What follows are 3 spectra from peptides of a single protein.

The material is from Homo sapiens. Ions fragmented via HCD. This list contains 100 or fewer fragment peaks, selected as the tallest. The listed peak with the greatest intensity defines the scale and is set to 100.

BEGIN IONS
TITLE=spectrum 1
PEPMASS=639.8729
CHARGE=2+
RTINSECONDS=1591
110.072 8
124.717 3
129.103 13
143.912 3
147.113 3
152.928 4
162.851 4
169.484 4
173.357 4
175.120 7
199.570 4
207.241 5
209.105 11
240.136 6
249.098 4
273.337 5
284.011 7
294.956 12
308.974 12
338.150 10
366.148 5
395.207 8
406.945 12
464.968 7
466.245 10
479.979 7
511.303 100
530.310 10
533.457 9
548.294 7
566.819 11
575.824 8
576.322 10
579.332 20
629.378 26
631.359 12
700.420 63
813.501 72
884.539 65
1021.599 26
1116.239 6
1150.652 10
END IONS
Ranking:
1. KEHALAVQVQR, very strong, 99%
Labelled peaks: 511.303 -> y9(2+), 813.501 -> y7, 884.539 -> y8, 700.420 -> y6, 629.378 -> y5, 1021.599 -> y9, 579.332 -> b5, 631.359 -> p-17(2+), 209.105 -> internal-HA, 566.819 -> y10-18(2+), 576.322 -> y10(2+)+i, 530.310 -> y4, 1150.652 -> y10, 466.245 -> b4, 338.150 -> internal-EHA, 575.824 -> y10(2+), 395.207 -> b3, 110.072 -> Imm-H, 175.120 -> y1, 240.136 -> b2-18

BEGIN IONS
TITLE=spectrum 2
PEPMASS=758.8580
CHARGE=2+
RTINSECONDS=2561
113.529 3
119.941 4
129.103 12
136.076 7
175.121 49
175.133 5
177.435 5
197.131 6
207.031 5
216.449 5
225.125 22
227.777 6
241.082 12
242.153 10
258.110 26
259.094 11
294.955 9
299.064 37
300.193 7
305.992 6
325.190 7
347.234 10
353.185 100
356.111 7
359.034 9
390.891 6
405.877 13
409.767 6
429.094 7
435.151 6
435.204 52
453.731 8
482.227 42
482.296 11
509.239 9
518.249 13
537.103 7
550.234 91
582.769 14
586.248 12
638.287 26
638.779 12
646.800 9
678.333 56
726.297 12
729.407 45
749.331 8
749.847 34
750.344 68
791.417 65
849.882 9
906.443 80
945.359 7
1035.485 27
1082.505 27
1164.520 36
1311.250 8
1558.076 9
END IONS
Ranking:
1. [Gln->pyro-Glu]-QLQEEDLKDMER, very strong, 99%
Labelled peaks: 353.185 -> b3, 550.234 -> y4, 906.443 -> y7, 750.344 -> p-17(2+), 791.417 -> y6, 678.333 -> y5, 435.204 -> y3, 175.121 -> y1, 482.227 -> b4, 1164.520 -> y9, 749.847 -> p-18(2+), 1035.485 -> y8, 1082.505 -> b9, 258.110 -> internal-QE, 638.287 -> y10-17(2+), 225.125 -> b2, 582.769 -> y9(2+), 518.249 -> y8(2+), 726.297 -> b6, 241.082 -> internal-EE-18, 259.094 -> internal-EE, 242.153 -> internal-LQ, 509.239 -> y8-18(2+), 646.800 -> y10(2+), 453.731 -> y7(2+), 325.190 -> a3, 197.131 -> a2

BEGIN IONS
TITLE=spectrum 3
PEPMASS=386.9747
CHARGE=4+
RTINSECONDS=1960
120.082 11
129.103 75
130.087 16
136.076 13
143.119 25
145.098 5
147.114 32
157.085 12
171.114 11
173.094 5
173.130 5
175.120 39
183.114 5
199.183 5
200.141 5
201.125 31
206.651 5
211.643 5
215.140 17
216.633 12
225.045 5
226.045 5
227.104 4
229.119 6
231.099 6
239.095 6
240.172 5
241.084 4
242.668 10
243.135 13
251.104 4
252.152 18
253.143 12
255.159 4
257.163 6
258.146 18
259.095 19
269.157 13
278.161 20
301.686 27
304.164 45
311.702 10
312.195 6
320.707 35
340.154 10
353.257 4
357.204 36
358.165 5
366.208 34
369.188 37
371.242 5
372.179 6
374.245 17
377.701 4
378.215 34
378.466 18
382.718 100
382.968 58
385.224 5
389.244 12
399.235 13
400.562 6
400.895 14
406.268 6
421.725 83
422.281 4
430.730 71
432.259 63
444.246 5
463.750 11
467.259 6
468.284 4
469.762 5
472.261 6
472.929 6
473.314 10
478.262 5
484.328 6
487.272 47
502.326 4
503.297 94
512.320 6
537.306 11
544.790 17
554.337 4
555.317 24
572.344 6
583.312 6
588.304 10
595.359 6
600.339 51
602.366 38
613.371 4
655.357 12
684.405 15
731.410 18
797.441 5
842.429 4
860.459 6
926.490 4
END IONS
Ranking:
1. KKLSDLEEVAKER, very strong, 99%
Labelled peaks: 382.718 -> p-17(4+), 503.297 -> y4, 421.725 -> y7-18(2+), 129.103 -> b2(2+), 430.730 -> y7(2+), 432.259 -> y3, 382.968 -> p-17(4+)+i, 487.272 -> y8(2+), 304.164 -> y2, 175.120 -> y1, 602.366 -> y5, 357.204 -> y6-18(2+), 366.208 -> y6(2+), 201.125 -> internal-LS, 301.686 -> y5(2+), 143.119 -> internal-VA-28, 555.317 -> b5-17, 278.161 -> b5-17(2+), 259.095 -> internal-EE, 731.410 -> y6, 252.152 -> y4(2+), 258.146 -> internal-KE, 215.140 -> internal-LE-28, 544.790 -> y9(2+), 243.135 -> internal-LE, 216.633 -> y3(2+), 171.114 -> internal-VA, 463.750 -> b8-17(2+), 340.154 -> internal-DLE-18, 588.304 -> y10(2+), 372.179 -> internal-LEE, 860.459 -> y7, 572.344 -> b5, 229.119 -> internal-DL, 472.261 -> b8(2+), 472.929 -> y12(3+), 231.099 -> internal-EE-28, 240.172 -> b2-17, 200.141 -> internal-AK, 797.441 -> b7-17, 444.246 -> internal-KLSD, 478.262 -> y8-18(2+), 173.130 -> internal-LS-28, 183.114 -> internal-LS-18, 358.165 -> internal-DLE, 241.084 -> internal-EE-18, 554.337 -> b5-18, 353.257 -> b3-17, 926.490 -> b8-17

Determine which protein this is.
Cilia- and flagella-associated protein 45 (CFAP45, Q9UL16).

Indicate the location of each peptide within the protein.
KKLSDLEEVAKER (160-172), QLQEEDLKDMER (292-303), KEHALAVQVQR (431-441).

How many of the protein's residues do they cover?
Residue count: 36 covered of 551 total (7%).